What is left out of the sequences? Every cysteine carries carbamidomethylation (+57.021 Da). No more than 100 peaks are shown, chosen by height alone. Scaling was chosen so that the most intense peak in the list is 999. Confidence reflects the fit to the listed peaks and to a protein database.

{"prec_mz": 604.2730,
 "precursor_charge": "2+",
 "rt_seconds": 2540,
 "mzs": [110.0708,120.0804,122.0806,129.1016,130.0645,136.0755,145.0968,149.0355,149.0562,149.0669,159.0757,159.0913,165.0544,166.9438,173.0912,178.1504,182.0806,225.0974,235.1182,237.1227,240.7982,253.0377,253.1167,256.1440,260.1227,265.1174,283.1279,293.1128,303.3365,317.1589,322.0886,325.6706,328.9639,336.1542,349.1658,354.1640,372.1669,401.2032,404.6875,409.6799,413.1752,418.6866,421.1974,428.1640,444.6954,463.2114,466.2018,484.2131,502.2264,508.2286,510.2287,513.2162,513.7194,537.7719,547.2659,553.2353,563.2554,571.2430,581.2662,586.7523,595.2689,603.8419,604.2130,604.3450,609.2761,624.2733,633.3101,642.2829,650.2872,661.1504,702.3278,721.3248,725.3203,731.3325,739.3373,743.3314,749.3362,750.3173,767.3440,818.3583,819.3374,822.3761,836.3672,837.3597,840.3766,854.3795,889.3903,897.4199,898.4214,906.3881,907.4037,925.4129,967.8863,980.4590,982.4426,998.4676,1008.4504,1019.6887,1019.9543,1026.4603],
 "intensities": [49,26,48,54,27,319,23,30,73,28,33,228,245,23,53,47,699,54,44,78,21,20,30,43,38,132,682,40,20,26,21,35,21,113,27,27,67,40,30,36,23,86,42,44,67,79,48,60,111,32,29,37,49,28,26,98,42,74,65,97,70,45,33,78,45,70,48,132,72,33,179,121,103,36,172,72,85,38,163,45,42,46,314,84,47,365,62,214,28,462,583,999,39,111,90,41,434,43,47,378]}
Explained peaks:
| m/z | ion |
|---|---|
| 182.0806 | y1 |
| 283.1279 | y2 |
| 354.1640 | y3 |
| 421.1974 | b3 |
| 508.2286 | b4 |
| 609.2761 | b5 |
| 767.3440 | b7 |
| 854.3795 | b8 |
| 925.4129 | b9 |
| 463.2114 | b9^2 |
| 1026.4603 | b10 |
| 265.1174 | y2-18 |
| 336.1542 | y3-18 |
| 906.3881 | y9-18 |
| 502.2264 | y10-18^2 |
| 749.3362 | b7-18 |
| 836.3672 | b8-18 |
| 418.6866 | b8-18^2 |
| 907.4037 | b9-18 |
| 1008.4504 | b10-18 |
| 256.1440 | a2 |
| 897.4199 | a9 |
| 998.4676 | a10 |
| 595.2689 | precursor-18^2 |
| 145.0968 | internal AT-28 |
| 159.0757 | internal SA |
| 173.0912 | internal AT |
| 225.0974 | internal HS |
| 235.1182 | internal PH |
| 260.1227 | internal TSA |
| 413.1752 | internal HSTS |
| 510.2287 | internal PHSTS |
| 581.2662 | internal PHSTSA |
| 110.0708 | Imm-H |
| 136.0755 | Imm-Y |
| 159.0913 | Imm-W |
| 898.4214 | a9 isotope |
Shortlist:
1) WPHSTSASATY (99%)
Theoretical neutral mass: 1206.5306 Da
Precursor mass error: +0.7 ppm
Bonds covered: 7 of 10
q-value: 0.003
Protein match: Versican core protein (VCAN, P13611)
Location: 2974-2984
Precursor neutral mass: 1206.531 Da

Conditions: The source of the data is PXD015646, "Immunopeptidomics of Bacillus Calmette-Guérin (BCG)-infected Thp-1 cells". Experimental condition: organism: Homo sapiens infected with Mycobacterium bovis BCG; strain: THP-1; material: macrophage-like cells (PMA-differentiated); treatment: infection with BCG-GFP; extract: HLA class I-bound peptides (W6/32 immunoprecipitation); fraction: pooled odd HPLC fractions. Peptides analyzed as is, no protease digest. Instrument: Orbitrap Fusion Lumos.